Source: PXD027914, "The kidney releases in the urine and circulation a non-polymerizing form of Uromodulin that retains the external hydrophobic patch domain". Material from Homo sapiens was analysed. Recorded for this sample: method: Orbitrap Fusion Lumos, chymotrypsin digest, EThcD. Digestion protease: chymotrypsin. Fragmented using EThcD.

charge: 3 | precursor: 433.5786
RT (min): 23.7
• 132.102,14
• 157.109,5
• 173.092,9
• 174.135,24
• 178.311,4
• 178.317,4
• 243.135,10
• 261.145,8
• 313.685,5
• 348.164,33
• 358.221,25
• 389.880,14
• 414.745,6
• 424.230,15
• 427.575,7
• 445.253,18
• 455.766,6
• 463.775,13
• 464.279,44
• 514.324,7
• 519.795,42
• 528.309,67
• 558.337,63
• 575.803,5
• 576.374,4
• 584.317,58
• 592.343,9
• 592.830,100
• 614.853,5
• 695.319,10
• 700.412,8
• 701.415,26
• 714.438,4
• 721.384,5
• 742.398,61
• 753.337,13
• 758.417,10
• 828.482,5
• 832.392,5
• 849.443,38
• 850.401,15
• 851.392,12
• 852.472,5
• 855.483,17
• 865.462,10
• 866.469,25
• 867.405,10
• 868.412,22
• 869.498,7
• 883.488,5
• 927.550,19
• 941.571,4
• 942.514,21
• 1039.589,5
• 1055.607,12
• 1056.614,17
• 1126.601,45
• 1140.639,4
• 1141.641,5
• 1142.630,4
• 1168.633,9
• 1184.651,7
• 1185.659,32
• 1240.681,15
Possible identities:
1) RSPSIRNVQEL (confident, 99%)
Mods: none
Molecular formula: C54H95N19O18
Calculated monoisotopic mass: 1297.7102 Da
Mass error: +2.9 ppm
Cleavages seen: 9 of 10
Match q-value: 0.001
Protein match: Collagen alpha-1(VI) chain (COL6A1, P12109)
Location: 677-687
Species: Homo sapiens
Stretches of unproven order: S2-P3
Annotated peaks:
• 132.102,14 [y(1)]
• 157.109,5 [none]
• 173.092,9 [none]
• 174.135,24 [c(1)]
• 178.311,4 [none]
• 178.317,4 [none]
• 243.135,10 [y(2)-H2O]
• 261.145,8 [y(2)]
• 313.685,5 [none]
• 348.164,33 [none]
• 358.221,25 [c(3)]
• 389.880,14 [none]
• 414.745,6 [c(7)++]
• 424.230,15 [none]
• 427.575,7 [precursor-H2O+++]
• 445.253,18 [c(4)]
• 455.766,6 [b(8)++]
• 463.775,13 [none]
• 464.279,44 [c(8)++]
• 514.324,7 [none]
• 519.795,42 [b(9)++]
• 528.309,67 [c(9)++]
• 558.337,63 [c(5)]
• 575.803,5 [b(10)-NH3++]
• 576.374,4 [none]
• 584.317,58 [b(10)++]
• 592.343,9 [none]
• 592.830,100 [c(10)++]
• 614.853,5 [none]
• 695.319,10 [none]
• 700.412,8 [none]
• 701.415,26 [none]
• 714.438,4 [c(6)]
• 721.384,5 [none]
• 742.398,61 [z(6)]
• 753.337,13 [none]
• 758.417,10 [y(6)]
• 828.482,5 [c(7)]
• 832.392,5 [none]
• 849.443,38 [none]
• 850.401,15 [none]
• 851.392,12 [none]
• 852.472,5 [none]
• 855.483,17 [z(7)]
• 865.462,10 [none]
• 866.469,25 [none]
• 867.405,10 [none]
• 868.412,22 [none]
• 869.498,7 [none]
• 883.488,5 [none]
• 927.550,19 [c(8)]
• 941.571,4 [none]
• 942.514,21 [z(8)]
• 1039.589,5 [none]
• 1055.607,12 [c(9)]
• 1056.614,17 [none]
• 1126.601,45 [z(10)]
• 1140.639,4 [none]
• 1141.641,5 [none]
• 1142.630,4 [y(10)]
• 1168.633,9 [none]
• 1184.651,7 [c(10)]
• 1185.659,32 [none]
• 1240.681,15 [none]